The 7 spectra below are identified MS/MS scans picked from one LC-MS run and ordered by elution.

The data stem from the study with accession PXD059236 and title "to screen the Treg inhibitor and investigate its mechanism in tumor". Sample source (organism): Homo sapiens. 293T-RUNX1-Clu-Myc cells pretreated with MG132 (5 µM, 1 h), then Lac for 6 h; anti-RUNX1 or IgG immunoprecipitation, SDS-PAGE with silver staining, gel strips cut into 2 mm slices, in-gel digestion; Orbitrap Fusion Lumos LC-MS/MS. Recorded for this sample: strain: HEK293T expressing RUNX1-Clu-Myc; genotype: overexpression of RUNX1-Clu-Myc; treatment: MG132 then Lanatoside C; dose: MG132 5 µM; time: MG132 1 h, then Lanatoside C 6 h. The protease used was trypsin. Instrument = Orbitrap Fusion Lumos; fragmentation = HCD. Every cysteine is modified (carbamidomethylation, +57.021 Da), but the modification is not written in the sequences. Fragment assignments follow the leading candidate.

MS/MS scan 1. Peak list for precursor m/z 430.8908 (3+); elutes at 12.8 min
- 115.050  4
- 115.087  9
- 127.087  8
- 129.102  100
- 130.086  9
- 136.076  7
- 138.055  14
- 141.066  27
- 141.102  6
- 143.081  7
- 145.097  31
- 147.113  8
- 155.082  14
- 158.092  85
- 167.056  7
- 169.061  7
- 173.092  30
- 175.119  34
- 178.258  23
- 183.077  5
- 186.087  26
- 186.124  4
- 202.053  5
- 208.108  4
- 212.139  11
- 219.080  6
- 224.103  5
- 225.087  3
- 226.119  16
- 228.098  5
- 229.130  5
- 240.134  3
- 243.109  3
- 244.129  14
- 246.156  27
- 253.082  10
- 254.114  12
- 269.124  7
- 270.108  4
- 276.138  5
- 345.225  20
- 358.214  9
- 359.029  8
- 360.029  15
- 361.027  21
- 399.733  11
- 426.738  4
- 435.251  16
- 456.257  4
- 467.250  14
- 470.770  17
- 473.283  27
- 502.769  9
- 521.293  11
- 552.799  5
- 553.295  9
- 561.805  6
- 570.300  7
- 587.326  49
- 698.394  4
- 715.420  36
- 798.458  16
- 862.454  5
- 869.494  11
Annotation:
- y1+, 175.12
- y2+, 246.16
- y3+, 345.23
- y4+, 473.28
- y5+, 587.33
- y6+, 715.42
- y6++, 358.21
- y7+, 862.45
- y8++, 467.25
- y9++, 502.77
- y10++, 553.30
- b2+, 186.09
- y2-NH3+, 229.13
- y4-NH3+, 456.26
- y5-NH3+, 570.30
- y6-NH3+, 698.39
- y7-CH4SO+, 798.46
- y8-CH4SO+, 869.49
- y8-CH4SO++, 435.25
- y9-CH4SO++, 470.77
- y10-CH4SO++, 521.29
- b2-NH3+, 169.06
- b3-H2O+, 269.12
- b3-NH3+, 270.11
- a2+, 158.09
- int(AA-CO), 115.09
- int(AA), 143.08
- int(AT-CO), 145.10
- int(AT-H2O), 155.08
- int(AT), 173.09
- int(AM(ox)), 219.08
- int(ATA-H2O), 226.12
- int(NQ), 243.11
- int(ATA), 244.13
- int(M(ox)K), 276.14
Interpretation: NATAAM(ox)KNQVAR
Chance of being right: 99%
Alternatives: none

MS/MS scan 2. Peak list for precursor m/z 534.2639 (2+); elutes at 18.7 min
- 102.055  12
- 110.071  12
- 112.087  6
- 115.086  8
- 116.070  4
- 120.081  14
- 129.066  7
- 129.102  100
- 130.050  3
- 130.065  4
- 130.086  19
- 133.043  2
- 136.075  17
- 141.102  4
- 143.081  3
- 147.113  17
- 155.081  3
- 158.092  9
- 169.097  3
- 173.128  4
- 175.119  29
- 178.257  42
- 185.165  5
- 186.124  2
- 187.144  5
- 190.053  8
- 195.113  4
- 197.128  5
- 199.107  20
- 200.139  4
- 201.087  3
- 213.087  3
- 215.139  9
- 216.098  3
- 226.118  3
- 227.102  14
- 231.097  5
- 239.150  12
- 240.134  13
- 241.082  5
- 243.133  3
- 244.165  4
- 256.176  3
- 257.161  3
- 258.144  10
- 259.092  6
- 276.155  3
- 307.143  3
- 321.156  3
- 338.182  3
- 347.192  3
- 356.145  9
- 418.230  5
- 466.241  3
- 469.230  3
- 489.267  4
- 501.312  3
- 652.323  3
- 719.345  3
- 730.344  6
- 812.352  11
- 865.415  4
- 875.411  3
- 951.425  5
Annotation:
- y1+, 175.12
- y2+, 338.18
- y3+, 466.24
- y4+, 652.32
- y5+, 812.35
- b2+, 256.18
- b5+, 730.34
- y1-NH3+, 158.09
- y2-NH3+, 321.16
- y6-NH3+, 951.43
- b2-NH3+, 239.15
- imm(R-NH3), 112.09
- imm(C(cam)), 133.04
- imm(Y), 136.08
Interpretation: VRCWQYR
Chance of being right: 99%
Alternatives: none

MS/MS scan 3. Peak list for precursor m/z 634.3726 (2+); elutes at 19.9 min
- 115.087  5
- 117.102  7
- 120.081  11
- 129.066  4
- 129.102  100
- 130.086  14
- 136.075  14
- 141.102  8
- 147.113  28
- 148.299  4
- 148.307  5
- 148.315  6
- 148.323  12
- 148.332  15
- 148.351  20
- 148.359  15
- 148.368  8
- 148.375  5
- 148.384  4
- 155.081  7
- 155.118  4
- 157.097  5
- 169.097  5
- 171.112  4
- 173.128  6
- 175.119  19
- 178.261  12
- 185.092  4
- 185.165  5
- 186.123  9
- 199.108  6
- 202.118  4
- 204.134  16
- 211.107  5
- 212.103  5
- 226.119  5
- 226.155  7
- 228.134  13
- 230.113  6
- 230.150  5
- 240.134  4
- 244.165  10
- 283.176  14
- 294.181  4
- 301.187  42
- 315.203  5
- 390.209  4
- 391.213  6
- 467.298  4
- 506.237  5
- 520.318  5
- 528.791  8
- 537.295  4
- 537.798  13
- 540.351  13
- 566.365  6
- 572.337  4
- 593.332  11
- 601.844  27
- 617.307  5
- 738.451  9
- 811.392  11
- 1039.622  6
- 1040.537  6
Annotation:
- y1+, 147.11
- y2+, 204.13
- y3+, 301.19
- y6+, 572.34
- b2+, 129.07
- b3+, 230.11
- y1-H2O+, 129.10
- y1-NH3+, 130.09
- y2-H2O+, 186.12
- y3-H2O+, 283.18
- y8-H2O+, 738.45
- b3-H2O+, 212.10
- a3+, 202.12
Interpretation: GATPGKALVATPGK
Chance of being right: 90%
Alternatives: none

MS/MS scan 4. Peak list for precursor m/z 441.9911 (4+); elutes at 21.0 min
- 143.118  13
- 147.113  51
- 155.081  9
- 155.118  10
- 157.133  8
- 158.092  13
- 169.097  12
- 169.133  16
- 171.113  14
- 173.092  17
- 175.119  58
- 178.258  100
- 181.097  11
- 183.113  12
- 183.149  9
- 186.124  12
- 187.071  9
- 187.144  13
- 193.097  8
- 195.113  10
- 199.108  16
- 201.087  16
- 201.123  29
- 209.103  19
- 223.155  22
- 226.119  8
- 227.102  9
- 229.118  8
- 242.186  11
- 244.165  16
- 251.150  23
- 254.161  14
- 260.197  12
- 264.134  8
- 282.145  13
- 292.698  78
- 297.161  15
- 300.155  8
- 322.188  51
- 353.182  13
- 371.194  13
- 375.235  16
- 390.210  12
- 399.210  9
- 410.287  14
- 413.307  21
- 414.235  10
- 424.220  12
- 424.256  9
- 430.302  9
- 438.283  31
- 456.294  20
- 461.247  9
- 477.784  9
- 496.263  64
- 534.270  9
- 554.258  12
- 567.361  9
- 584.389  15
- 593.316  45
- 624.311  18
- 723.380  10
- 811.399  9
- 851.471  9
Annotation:
- y1+, 175.12
- y3+, 399.21
- y4+, 496.26
- y5+, 593.32
- y5++, 297.16
- b2+, 242.19
- b9++, 477.78
- y1-NH3+, 158.09
Interpretation: KLKLDVGEAM(ox)APPSHR
Chance of being right: 90%
Alternatives: none

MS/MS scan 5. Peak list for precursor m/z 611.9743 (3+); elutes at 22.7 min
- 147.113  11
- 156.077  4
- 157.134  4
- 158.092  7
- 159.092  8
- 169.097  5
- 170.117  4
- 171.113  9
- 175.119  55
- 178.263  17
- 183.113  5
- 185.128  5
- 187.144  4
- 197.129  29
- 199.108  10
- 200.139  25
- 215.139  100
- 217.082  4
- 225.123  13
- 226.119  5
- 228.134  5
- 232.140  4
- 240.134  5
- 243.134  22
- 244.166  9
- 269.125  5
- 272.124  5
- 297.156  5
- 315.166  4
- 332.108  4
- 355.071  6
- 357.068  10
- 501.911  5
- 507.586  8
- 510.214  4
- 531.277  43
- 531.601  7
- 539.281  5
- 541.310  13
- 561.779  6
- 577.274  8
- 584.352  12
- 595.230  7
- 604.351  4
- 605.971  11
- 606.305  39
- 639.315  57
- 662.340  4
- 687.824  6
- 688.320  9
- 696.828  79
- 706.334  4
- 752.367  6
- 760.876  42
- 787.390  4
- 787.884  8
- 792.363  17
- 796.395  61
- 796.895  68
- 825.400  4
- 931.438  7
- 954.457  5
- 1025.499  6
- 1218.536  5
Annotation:
- y1+, 175.12
- y4+, 577.27
- y6+, 792.36
- y8++, 531.28
- y10++, 639.32
- y11++, 696.83
- y12++, 760.88
- y12+++, 507.59
- y13++, 796.40
- b2+, 243.13
- y1-NH3+, 158.09
- y7-NH3+, 931.44
- y11-H2O++, 687.82
- y11-NH3++, 688.32
- y12-NH3++, 752.37
- y13-H2O++, 787.39
- y13-NH3++, 787.88
- b2-H2O+, 225.12
- b5-H2O+, 539.28
- a2+, 215.14
- prec-H2O+++, 605.97
- prec-NH3+++, 606.31
- int(LA-CO), 157.13
- int(LA), 185.13
- int(AK), 200.14
- int(SE), 217.08
- int(AKD), 315.17
- int(DSE), 332.11
- imm(W), 159.09
- y13++ iso1, 796.90
Interpretation: ELAKDSELRSQSWER
Chance of being right: 99%
Alternatives: none

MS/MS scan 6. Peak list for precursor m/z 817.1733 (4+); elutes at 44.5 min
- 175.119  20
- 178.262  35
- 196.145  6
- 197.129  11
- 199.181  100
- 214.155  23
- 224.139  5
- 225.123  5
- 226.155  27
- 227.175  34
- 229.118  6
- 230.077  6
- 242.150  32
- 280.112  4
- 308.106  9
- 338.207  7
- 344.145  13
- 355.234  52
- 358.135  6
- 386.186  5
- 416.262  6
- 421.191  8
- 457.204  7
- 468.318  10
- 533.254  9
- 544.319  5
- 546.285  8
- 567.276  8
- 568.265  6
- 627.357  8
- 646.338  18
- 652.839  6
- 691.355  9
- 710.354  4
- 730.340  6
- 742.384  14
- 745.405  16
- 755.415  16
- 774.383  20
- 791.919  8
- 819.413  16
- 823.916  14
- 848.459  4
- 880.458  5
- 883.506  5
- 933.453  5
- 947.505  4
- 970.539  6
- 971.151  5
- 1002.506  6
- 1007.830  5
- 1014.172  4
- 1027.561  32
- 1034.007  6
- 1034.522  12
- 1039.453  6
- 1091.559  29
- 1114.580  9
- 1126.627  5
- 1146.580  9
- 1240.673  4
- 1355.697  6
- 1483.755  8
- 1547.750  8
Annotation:
- y1+, 175.12
- y3+, 416.26
- y4+, 544.32
- y5+, 691.36
- y6+, 819.41
- y7+, 947.51
- y9+, 1091.56
- y9++, 546.29
- y11++, 652.84
- y12++, 710.35
- y14+, 1547.75
- y14++, 774.38
- y15++, 823.92
- y16++, 880.46
- y18++, 1034.01
- y20++, 1146.58
- y24+++, 933.45
- y25+++, 971.15
- b2+, 227.18
- b3+, 355.23
- b4+, 468.32
- y5-CH4SO+, 627.36
- y6-CH4SO+, 755.42
- y7-CH4SO+, 883.51
- y8-CH4SO+, 970.54
- y9-CH4SO+, 1027.56
- y10-CH4SO+, 1126.63
- y11-CH4SO+, 1240.67
- y12-CH4SO+, 1355.70
- y14-CH4SO+, 1483.76
- y14-CH4SO++, 742.38
- y15-CH4SO++, 791.92
- y16-CH4SO++, 848.46
- y20-CH4SO++, 1114.58
- b3-NH3+, 338.21
- a2+, 199.18
- int(IQ-CO), 214.16
- int(PK), 226.16
- int(LD), 229.12
- int(DN), 230.08
- int(IQ), 242.15
- int(CF-CO), 280.11
- int(CF), 308.11
- int(LDD), 344.15
- int(GADN), 358.14
- int(PKC), 386.19
- int(CFI), 421.19
- int(PKCF), 533.25
- int(PKCFI), 646.34
- int(PKCFIV), 745.41
Interpretation: IIQLLDDYPKCFIVGADNVGSKQM(ox)QQIR
Chance of being right: 99%
Alternatives: none

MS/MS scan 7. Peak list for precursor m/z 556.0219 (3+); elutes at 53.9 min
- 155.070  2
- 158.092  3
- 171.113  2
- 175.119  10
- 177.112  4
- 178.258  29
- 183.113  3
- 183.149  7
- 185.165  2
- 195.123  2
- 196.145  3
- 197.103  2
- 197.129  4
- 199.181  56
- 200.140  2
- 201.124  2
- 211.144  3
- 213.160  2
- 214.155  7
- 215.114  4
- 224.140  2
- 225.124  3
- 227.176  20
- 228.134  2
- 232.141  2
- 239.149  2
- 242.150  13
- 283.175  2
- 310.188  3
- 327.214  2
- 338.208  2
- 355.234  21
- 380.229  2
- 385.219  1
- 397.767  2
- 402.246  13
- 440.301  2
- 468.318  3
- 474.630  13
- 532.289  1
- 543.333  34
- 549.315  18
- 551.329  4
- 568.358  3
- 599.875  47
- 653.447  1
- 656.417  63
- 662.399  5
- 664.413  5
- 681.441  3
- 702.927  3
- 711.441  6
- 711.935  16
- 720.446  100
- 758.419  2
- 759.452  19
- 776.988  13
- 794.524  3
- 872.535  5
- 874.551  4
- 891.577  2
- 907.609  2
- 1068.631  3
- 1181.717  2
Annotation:
- y1+, 175.12
- y2+, 232.14
- y4+, 402.25
- y5+, 549.32
- y6+, 662.40
- y7+, 759.45
- y7++, 380.23
- y8+, 872.54
- y10++, 543.33
- y11++, 599.88
- y12++, 656.42
- y13++, 720.45
- y14++, 776.99
- b2+, 227.18
- b3+, 355.23
- b4+, 468.32
- b7+, 794.52
- b7++, 397.77
- b8+, 907.61
- y1-NH3+, 158.09
- y2-NH3+, 215.11
- y3-H2O+, 327.21
- y4-NH3+, 385.22
- y5-NH3+, 532.29
- y10-NH3+, 1068.63
- y11-NH3+, 1181.72
- y13-NH3++, 711.94
- b3-NH3+, 338.21
- a2+, 199.18
- int(LG), 171.11
- int(LP-CO), 183.15
- int(LP), 211.14
- int(LQ-CO), 214.16
- int(GLG), 228.13
- int(LQ), 242.15
- int(LLGR), 440.30
Interpretation: LLQLLGRLPLFGLGR
Chance of being right: 99%
Alternatives: none